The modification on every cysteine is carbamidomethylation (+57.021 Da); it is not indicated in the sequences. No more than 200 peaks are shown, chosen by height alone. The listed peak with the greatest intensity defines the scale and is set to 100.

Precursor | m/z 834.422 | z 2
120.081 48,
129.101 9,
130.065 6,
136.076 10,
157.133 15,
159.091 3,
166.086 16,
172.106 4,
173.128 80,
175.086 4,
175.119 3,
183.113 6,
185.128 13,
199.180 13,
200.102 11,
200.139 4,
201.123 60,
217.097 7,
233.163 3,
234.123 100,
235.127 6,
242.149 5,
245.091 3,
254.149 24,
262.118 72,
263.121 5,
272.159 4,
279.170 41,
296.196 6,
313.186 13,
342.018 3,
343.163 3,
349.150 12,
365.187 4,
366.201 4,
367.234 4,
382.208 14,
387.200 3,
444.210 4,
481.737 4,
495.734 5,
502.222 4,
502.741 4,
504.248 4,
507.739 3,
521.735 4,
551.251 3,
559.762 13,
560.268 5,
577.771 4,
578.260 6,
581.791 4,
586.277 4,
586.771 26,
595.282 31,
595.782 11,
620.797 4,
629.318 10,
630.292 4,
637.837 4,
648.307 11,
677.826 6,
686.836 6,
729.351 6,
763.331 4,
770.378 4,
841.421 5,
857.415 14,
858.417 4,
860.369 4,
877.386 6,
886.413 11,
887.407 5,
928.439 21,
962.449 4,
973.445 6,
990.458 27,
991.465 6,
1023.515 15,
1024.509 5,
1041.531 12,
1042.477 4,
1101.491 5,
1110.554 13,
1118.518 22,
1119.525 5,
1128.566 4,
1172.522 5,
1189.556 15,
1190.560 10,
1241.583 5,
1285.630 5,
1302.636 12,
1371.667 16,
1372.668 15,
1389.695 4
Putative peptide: NFSGK[GG]DNIQALSIF 0.99
Modified residues: a diglycine remnant of ubiquitin on K5 | Calculated monoisotopic mass: 1666.8315 Da | Share of listed intensity explained: 72% | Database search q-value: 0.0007 | Organism: Mus musculus | Observed mass: 1666.829 Da
Explained peaks: imm(F) = 120.081, internal AL-CO = 157.133, y1 = 166.086, internal QA-CO = 172.106, internal LS-CO = 173.128, internal LS-H2O = 183.113, internal AL = 185.128, internal QA = 200.102, internal LS = 201.123, a2 = 234.123, a2 13C = 235.127, internal IQ = 242.149, b2-NH3 = 245.091, internal ALS-H2O = 254.149, b2 = 262.118, b2 13C = 263.121, internal ALS = 272.159, y2 = 279.170, internal IQA = 313.186, internal DNI = 343.163, b3 = 349.150, y3 = 366.201, internal SGK[GG] = 387.200, b8^2 = 495.734, internal SGK[GG]D = 502.222, b9-NH3^2 = 551.251, b9^2 = 559.762, b9^2 13C = 560.268, b10-H2O^2 = 586.277, b10-NH3^2 = 586.771, b10^2 = 595.282, b10^2 13C = 595.782, b5-H2O = 630.292, b5 = 648.307, b6 = 763.331, b8 = 990.458, b8 13C = 991.465, b9-NH3 = 1101.491, b9 = 1118.518, b9 13C = 1119.525, b10-NH3 = 1172.522, b10 = 1189.556, b10 13C = 1190.560, b11 = 1302.636, b12-H2O = 1371.667, b12-H2O 13C = 1372.668

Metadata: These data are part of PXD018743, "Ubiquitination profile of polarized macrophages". Species of origin: Mus musculus. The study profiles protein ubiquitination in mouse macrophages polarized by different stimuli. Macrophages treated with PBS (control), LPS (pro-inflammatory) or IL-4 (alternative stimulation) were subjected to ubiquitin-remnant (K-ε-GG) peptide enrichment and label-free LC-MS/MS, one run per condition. Proteins were digested with trypsin. How were the spectra acquired? On Q Exactive, using HCD.